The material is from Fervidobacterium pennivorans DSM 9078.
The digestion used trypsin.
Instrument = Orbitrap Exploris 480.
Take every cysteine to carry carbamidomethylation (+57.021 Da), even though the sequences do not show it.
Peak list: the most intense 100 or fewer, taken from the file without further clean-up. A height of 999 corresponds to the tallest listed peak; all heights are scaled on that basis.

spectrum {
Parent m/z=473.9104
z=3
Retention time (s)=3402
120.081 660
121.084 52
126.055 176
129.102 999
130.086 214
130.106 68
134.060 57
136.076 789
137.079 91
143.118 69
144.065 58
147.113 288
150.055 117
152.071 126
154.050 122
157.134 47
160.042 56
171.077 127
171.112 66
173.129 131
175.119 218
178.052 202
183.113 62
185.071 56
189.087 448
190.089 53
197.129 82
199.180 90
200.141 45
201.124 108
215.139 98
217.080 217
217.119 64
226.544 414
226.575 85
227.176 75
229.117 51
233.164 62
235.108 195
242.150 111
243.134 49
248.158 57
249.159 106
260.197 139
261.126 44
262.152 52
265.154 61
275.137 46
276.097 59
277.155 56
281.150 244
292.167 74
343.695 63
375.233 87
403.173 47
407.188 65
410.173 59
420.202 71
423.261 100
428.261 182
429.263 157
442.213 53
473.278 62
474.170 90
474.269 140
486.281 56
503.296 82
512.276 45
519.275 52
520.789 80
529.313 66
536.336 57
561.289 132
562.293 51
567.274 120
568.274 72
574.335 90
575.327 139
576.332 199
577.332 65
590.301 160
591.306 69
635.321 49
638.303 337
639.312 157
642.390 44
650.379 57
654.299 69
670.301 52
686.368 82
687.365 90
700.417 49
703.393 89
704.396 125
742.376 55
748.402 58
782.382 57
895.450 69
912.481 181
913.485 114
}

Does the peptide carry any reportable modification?
None.

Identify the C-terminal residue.
K, lysine.

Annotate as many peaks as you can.
- 120.08: Imm-F
- 121.08: Imm-F M+1
- 129.10: y1-H2O
- 130.09: y1-NH3
- 130.11: y1-H2O M+1
- 136.08: Imm-Y
- 137.08: Imm-Y M+1
- 147.11: y1
- 189.09: a2
- 190.09: a2 M+1
- 217.08: b2
- 260.20: y2
- 407.19: internal YKD
- 423.26: y3
- 512.28: y8-NH3++
- 520.79: y8++
- 536.34: y4
- 650.38: y5
- 895.45: y7-NH3
- 912.48: y7
- 913.49: y7 M+1

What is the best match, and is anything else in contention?
#1 SEYKDFNLYIK	0.99

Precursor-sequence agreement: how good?
Calc. m/z 473.9100, error +0.8 ppm.

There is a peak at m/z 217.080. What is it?
At m/z 217.080: b2, corresponding to the first 2 residues (SE), charge 1+.